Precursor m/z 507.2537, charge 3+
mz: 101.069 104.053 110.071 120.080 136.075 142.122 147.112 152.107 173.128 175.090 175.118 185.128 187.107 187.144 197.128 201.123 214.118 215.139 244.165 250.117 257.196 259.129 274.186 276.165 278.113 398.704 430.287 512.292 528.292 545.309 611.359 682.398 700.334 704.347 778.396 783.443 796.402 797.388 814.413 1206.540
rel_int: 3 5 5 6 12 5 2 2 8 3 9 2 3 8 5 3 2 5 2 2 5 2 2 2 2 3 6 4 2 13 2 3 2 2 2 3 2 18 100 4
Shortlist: {"ITVNYDPGDDRVR": "99%"}
PTMs: none | Calculated mass: 1518.7427 Da | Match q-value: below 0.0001 | Protein match: 3-oxoacyl-[acyl-carrier-protein] synthase 2 (HMPREF9195_00445, A0AA87NNG3) | Protein positions: 36-48 | Observed mass: 1518.739 Da
Fragment ions:
imm. Y	136.075
int(TV-CO)	173.128
y1	175.118
a2	187.144
b2-H2O	197.128
int(TV)	201.123
int(VN)	214.118
b2	215.139
int(NY-CO)	250.117
y2	274.186
int(NY)	278.113
y7-H2O++	398.704
y3	430.287
y4-NH3	528.292
y4	545.309
y6-NH3	700.334
y7-H2O	796.402
y7-NH3	797.388
y7	814.413
y10	1206.540

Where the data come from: Digest: trypsin. Run on Q Exactive.